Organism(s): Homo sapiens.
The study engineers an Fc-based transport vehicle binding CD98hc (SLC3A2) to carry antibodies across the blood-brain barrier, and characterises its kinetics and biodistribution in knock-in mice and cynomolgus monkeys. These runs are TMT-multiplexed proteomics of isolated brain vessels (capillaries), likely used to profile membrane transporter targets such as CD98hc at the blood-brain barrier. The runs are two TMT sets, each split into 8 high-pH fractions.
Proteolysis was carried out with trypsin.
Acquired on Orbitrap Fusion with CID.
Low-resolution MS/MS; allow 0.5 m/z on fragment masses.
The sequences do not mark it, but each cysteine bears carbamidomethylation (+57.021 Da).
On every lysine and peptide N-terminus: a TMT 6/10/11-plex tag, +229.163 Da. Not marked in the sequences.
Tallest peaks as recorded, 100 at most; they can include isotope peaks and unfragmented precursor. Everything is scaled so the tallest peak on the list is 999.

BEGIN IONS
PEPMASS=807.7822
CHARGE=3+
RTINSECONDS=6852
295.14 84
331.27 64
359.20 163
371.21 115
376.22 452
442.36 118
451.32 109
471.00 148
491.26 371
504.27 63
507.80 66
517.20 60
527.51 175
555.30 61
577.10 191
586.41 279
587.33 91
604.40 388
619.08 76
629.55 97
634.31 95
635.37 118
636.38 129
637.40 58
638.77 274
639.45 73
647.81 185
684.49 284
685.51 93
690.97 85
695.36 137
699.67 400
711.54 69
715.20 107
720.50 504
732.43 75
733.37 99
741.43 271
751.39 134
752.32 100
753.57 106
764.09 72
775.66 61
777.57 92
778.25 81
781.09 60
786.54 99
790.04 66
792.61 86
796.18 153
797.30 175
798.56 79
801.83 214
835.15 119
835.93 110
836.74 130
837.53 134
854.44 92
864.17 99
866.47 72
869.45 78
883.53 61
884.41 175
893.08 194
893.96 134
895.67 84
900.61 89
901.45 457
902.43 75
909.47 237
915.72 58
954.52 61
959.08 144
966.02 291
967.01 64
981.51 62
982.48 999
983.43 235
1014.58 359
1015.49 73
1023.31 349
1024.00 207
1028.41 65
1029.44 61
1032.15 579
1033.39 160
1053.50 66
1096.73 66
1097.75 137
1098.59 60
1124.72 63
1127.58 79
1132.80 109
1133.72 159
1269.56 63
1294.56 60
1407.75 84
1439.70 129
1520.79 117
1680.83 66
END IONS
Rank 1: EPVELGQPNTLICHIDK
Confidence in the match: high
Modifications: only the fixed ones
Chemical formula: C101[13C]8H179N25[15N]2O32S
Calculated monoisotopic mass: 2420.3139 Da
Intensity explained: 58%
Bond coverage: 13 of 16
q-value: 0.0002
Source protein: HLA class II histocompatibility antigen, DP alpha 1 chain (HLA-DPA1, P20036)
Position in protein: 126-142
Neutral mass: 2420.325 Da
Residues the ladder does not order: P2-V3, P8-T10
Labelled peaks: 982.48: b7, 1032.15: y16^2, 720.50: y10^2, 901.45: y5, 376.22: y1, 604.40: y3, 491.26: y2, 1014.58: y6, 1023.31: b16^2 or y16-H2O^2, 966.02: b15^2, 684.49: b4, 586.41: y3-H2O, 638.77: b10-H2O^2, 741.43: y4, 909.47: b14^2, 801.83: p-H2O^3, 647.81: b10^2, 884.41: y5-NH3, 797.30: b5, 359.20: b1, 695.36: b11-H2O^2, 1439.70: y10, 1520.79: b12, 371.21: y4^2, 451.32: y5^2, 685.51: b4 iso1, 854.44: b6, 900.61: b14-H2O^2, 1407.75: b11, 1127.58: y7, 869.45: y13^2, 902.43: y5 iso1, 1015.49: y6 iso1, 711.54: y10-H2O^2, 507.80: y6^2, 1680.83: b13, 331.27: a1, 883.53: y5-H2O, 954.52: a7, 555.30: b3, 1294.56: b10